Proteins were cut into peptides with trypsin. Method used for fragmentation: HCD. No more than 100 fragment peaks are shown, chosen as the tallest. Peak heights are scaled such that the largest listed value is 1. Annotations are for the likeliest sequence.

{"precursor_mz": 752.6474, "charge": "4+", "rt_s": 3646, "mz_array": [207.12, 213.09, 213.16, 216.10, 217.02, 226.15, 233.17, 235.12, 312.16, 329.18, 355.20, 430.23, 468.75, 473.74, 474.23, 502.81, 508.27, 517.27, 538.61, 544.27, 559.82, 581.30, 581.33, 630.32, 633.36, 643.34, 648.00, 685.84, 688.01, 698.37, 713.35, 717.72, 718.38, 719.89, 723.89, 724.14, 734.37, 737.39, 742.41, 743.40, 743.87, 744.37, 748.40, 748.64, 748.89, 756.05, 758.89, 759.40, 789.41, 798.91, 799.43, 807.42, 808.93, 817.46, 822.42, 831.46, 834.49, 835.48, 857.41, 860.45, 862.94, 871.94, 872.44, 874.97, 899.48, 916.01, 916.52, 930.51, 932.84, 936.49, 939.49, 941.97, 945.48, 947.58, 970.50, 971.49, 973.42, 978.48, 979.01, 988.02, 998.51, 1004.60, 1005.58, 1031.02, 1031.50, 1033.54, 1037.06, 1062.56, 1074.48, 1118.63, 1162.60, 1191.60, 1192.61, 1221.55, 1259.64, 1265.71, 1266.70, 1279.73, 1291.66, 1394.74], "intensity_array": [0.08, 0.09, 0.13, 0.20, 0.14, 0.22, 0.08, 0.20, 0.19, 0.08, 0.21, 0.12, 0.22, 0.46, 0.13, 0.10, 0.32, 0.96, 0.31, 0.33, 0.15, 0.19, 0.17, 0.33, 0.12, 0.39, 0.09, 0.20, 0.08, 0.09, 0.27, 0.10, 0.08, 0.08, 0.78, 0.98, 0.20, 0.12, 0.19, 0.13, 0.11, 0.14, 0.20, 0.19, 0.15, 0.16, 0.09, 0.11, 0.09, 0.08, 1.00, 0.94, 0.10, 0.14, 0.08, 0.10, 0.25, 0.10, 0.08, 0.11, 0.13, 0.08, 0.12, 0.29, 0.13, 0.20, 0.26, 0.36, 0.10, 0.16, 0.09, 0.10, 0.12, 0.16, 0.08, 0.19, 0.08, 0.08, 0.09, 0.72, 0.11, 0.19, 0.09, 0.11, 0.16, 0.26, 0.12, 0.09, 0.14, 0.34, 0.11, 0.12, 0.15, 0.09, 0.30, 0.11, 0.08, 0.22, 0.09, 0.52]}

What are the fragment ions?
430.23: y4 | 544.27: y6 | 643.34: y7 | 742.41: y8 | 799.43: y9 | 936.49: y10 | 468.75: y10(2+) | 1033.54: y11 | 517.27: y11(2+) | 1162.60: y12 | 1259.64: y13 | 630.32: y13(2+) | 758.89: y15(2+) | 807.42: y16(2+) | 538.61: y16(3+) | 871.94: y17(2+) | 945.48: y18(2+) | 1031.02: y20(2+) | 899.48: y26(3+) | 723.89: y28(4+) | 213.09: b2 | 312.16: b3 | 581.33: b5 | 834.49: b8 | 947.58: b9 | 1004.60: b10 | 502.81: b10(2+) | 1118.63: b11 | 559.82: b11(2+) | 1265.71: b12 | 633.36: b12(2+) | 1394.74: b13 | 874.97: b16(2+) | 988.02: b18(2+) | 756.05: b21(3+) | 235.12: y5-H2O(2+) | 508.27: y11-H2O(2+) | 685.84: y14-H2O(2+) | 798.91: y16-NH3(2+) | 862.94: y17-H2O(2+) | 718.38: b7-NH3 | 817.46: b8-NH3 | 737.39: b14-H2O(2+) | 979.01: b18-H2O(2+) | 748.40: precursor-NH3(4+) | 213.16: internal VL | 226.15: internal PK | 355.20: internal EPK | 724.14: y28(4+) 13C | 759.40: y15(2+) 13C | 872.44: y17(2+) 13C

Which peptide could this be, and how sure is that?
DPVLRPGVLGNFEPKEPEPHGVVGGPGEK - high, 99%